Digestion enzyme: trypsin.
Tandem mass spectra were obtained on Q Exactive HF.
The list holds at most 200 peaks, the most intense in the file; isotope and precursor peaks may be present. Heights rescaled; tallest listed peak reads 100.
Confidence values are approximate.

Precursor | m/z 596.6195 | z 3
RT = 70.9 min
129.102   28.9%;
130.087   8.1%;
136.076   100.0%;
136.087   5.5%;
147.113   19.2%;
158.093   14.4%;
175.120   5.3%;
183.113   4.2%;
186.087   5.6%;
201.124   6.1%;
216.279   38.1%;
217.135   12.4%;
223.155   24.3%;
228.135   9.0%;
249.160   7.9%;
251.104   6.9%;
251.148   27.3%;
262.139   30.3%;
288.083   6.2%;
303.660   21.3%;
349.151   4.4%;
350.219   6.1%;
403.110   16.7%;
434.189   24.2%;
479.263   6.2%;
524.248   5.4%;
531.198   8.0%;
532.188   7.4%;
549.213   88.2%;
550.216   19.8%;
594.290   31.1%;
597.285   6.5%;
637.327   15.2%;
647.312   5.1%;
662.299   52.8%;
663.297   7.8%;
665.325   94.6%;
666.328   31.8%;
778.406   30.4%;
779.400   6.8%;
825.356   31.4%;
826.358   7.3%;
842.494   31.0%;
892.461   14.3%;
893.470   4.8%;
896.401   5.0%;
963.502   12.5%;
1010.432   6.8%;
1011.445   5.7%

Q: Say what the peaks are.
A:
147.113 y1
262.139 y2
434.189 y4
549.213 y5
662.299 y6
825.356 y7
896.401 y8
1010.432 y9
251.148 b2
350.219 b3
479.263 b4
594.290 b5
665.325 b6
778.406 b7
892.461 b8
963.502 b9
129.102 y1-H2O
130.087 y1-NH3
531.198 y5-H2O
532.188 y5-NH3
647.312 b6-H2O
223.155 a2
637.327 a6
158.093 internal NA-CO
186.087 internal NA
228.135 internal LN
288.083 internal N(+0.98)GD
349.151 internal NAY
403.110 internal N(+0.98)GDD
136.076 Y immonium
550.216 y5 iso1
663.297 y6 iso1
666.328 b6 iso1
826.358 y7 iso1
893.470 b8 iso1

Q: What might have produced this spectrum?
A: HIVEDALNAYIN(+0.98)GDDK - 0.99

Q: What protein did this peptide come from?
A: Phosphate-specific transport system accessory protein PhoU (phoU, A0AAX1K416), residues 130 to 145.